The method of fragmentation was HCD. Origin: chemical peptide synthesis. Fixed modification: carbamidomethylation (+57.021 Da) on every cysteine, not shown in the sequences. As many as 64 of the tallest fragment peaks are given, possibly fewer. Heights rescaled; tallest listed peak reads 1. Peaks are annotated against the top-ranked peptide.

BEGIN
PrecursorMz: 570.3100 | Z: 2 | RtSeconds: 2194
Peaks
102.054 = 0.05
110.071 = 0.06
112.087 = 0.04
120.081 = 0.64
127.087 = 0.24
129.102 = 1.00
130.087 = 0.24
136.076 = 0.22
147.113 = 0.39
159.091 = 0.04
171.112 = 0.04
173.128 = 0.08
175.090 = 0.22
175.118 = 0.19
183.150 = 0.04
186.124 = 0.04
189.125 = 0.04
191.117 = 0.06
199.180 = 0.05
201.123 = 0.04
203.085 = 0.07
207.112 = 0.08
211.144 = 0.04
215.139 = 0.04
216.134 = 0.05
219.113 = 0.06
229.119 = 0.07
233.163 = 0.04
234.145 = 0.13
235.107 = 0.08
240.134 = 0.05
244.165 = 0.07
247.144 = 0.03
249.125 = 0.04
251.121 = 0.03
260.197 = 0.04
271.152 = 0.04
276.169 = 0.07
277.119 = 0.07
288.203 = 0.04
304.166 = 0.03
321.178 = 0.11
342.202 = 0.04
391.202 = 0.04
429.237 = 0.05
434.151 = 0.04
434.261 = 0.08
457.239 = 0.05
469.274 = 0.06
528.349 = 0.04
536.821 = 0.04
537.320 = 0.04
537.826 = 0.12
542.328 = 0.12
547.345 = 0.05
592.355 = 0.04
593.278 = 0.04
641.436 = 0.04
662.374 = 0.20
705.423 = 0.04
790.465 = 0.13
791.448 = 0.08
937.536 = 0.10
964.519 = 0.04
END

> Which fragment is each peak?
{"147.113": "y1", "234.145": "y2", "321.178": "y3", "434.261": "y4", "547.345": "y5", "662.374": "y6", "790.465": "y7", "937.536": "y8", "469.274": "y8^2+", "203.085": "b2", "593.278": "b5", "129.102": "y1-H2O", "130.087": "y1-NH3", "216.134": "y2-H2O", "175.090": "a2", "342.202": "int. DLL", "429.237": "int. DLLS", "120.081": "immonium F"}

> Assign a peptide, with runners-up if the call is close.
#1 AMFKDLLSSK (99%)

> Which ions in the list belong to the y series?
y1, y2, y3, y4, y5, y6, y7 and y8.

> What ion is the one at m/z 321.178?
The identity of the m/z 321.178 peak is y3: the last 3 residues (SSK), charge 1+.

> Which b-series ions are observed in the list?
b2 and b5.